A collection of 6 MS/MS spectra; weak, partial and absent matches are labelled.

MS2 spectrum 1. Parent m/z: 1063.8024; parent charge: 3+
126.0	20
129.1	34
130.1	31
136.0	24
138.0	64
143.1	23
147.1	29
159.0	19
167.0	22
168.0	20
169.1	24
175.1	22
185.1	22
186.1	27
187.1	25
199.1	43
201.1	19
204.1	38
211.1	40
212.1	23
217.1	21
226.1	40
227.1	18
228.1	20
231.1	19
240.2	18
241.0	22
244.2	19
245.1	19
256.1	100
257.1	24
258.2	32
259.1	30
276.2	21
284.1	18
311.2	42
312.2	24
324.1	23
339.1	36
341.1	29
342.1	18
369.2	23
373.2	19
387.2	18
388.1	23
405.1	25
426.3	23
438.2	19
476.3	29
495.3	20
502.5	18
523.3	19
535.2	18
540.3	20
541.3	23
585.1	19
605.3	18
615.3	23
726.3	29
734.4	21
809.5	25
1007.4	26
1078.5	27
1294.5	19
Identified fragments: none made
Possible sequences: not identified
Precursor neutral mass: 3188.385 Da

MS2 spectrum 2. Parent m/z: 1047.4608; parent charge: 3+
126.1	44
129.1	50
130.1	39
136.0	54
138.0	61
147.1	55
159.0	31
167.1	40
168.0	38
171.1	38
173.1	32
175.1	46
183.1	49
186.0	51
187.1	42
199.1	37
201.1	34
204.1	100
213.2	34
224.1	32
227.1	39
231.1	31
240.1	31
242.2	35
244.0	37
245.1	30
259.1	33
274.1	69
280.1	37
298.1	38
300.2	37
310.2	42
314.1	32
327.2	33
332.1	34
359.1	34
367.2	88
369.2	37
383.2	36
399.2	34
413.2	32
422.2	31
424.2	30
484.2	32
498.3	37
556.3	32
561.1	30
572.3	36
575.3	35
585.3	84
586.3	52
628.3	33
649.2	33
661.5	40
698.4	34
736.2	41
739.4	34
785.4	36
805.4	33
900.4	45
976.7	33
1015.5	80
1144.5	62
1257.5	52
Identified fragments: none made
Possible sequences: no reliable match
Precursor neutral mass: 3139.361 Da

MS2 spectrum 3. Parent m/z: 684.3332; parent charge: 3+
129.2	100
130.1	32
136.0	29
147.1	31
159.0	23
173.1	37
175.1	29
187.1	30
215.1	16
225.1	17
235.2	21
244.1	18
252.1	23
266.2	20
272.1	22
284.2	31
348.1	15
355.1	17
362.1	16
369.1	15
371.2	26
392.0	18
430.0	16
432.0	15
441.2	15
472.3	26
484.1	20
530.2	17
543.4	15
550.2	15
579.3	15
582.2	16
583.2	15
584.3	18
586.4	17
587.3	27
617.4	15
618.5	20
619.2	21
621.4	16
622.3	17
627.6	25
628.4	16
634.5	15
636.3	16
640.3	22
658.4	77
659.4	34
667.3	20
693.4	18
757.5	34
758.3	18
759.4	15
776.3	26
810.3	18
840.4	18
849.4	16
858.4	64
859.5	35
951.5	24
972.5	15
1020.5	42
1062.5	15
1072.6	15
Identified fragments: 147.1 (y1 +K), 284.2 (y2 +H), 371.2 (y3 +S), 472.3 (y4 +T), 658.4 (y6 +GE), 757.5 (y7 +V), 858.4 (y8 +T), 1072.6 (y10 +TI), 159.0 (b2 +GT), 129.2 (y1-H2O), 266.2 (y2-H2O), 584.3 (y5-NH3), 640.3 (y6-H2O), 840.4 (y8-H2O), 810.3 (b8-H3PO4), 441.2 (b9-H3PO4^2+), 136.0 (Imm-Y), 659.4 (y6 isotope), 758.3 (y7 isotope), 859.5 (y8 isotope)
Possible sequences:
1. GTKPPS[Phospho]PYATITVGETSHK 0.95
Theoretical neutral mass: 2049.9772 Da; Precursor mass error: +0.3 ppm; Protein: Extended synaptotagmin-1 (Esyt1, Q3U7R1); Precursor neutral mass: 2049.978 Da

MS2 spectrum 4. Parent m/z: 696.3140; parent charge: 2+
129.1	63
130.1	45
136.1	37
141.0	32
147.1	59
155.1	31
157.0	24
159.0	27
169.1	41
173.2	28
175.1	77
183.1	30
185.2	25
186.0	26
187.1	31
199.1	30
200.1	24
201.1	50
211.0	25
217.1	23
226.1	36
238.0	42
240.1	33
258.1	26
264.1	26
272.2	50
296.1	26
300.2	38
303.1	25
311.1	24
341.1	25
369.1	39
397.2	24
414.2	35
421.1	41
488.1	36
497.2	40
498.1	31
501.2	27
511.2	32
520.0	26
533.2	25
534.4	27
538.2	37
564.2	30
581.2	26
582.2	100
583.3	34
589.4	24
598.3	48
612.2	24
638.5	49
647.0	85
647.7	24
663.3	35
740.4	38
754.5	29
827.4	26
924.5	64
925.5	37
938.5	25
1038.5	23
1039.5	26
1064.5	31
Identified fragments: 175.1 (y1 +R), 414.2 (y4 +PAA), 582.2 (y6 +PA), 740.4 (y8 +GT), 827.4 (y9 +S), 924.5 (y10 +P), 300.2 (b3 +MPA), 564.2 (b5 +S[Phospho]P), 157.0 (y1-H2O), 397.2 (y4-NH3), 497.2 (y11-H3PO4^2+), 1064.5 (y12-H3PO4), 581.2 (y13-H3PO4^2+), 211.0 (b2-H2O), 369.1 (b4-H3PO4), 201.1 (a2), 272.2 (a3), 647.0 (p-H3PO4^2+), 583.3 (y6 isotope), 925.5 (y10 isotope)
Possible sequences:
1. MPAS[Phospho]PSGTPAPAAR via the M+1 peak 0.99
Theoretical neutral mass: 1389.6112 Da; Protein: Nephrocystin-4 (Nphp4, P59240); Precursor neutral mass: 1390.613 Da (M+1 peak)

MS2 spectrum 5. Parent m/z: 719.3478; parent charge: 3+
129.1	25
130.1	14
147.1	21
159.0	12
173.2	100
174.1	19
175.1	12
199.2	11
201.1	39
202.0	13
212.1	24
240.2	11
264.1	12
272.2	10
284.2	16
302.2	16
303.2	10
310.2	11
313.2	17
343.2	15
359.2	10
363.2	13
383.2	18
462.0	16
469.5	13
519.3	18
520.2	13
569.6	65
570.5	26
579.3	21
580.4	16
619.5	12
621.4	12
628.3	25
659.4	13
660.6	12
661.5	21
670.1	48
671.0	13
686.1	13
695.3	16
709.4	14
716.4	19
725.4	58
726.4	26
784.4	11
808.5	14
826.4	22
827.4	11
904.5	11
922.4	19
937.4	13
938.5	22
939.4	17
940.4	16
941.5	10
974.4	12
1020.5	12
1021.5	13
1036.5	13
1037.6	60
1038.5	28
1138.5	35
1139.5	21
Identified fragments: 147.1 (y1 +K), 343.2 (y3 +PV), 628.3 (y6 +PST), 725.4 (y7 +P), 363.2 (y7^2+), 826.4 (y8 +T), 940.4 (y9 +N), 1037.6 (y10 +P), 519.3 (y10^2+), 310.2 (b5^2+), 716.4 (b13^2+), 129.1 (y1-H2O), 240.2 (b2-H2O), 922.4 (b9-H3PO4), 1021.5 (b10-H3PO4), 1020.5 (b9 or y10-NH3), 726.4 (y7 isotope), 827.4 (y8 isotope), 941.5 (y9 isotope), 1038.5 (y10 isotope)
Possible sequences:
1. EKS[Phospho]PPDQSAVPNTPPSTPVK 0.95
Theoretical neutral mass: 2155.0198 Da; Precursor mass error: +0.8 ppm; Protein: Alpha-adducin (Add1, Q9QYC0); Precursor neutral mass: 2155.022 Da

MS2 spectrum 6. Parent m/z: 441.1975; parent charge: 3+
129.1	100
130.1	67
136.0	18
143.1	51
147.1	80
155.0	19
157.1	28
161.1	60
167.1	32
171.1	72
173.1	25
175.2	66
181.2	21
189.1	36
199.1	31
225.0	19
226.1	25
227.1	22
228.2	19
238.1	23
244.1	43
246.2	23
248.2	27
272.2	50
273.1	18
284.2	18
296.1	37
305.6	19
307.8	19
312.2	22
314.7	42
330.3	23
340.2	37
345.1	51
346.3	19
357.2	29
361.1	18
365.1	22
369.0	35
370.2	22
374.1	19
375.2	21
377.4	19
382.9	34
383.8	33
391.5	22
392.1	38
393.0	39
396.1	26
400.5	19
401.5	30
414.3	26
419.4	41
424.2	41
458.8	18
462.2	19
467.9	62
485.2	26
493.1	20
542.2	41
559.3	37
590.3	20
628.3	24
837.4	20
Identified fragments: 147.1 (y1 +K), 248.2 (y2 +T), 345.1 (y3 +P), 173.1 (y3^2+), 189.1 (b2 +TS), 129.1 (y1-H2O), 414.3 (y4-H3PO4), 485.2 (y5-H3PO4), 837.4 (y9-H3PO4), 161.1 (a2), 467.9 (y10-H3PO4^2+ or y9^2+)
Possible sequences:
1. TSTPTGHGAS[Phospho]PTK 0.90
Theoretical neutral mass: 1320.5711 Da; Precursor mass error: -0.3 ppm; Protein: Diacylglycerol lipase-alpha (Dagla, Q6WQJ1); Precursor neutral mass: 1320.571 Da

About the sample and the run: Derived from Mus musculus. The experiment used Orbitrap Fusion Lumos as its mass spectrometer. Fragments were measured at unit resolution, so match them within 0.5 m/z.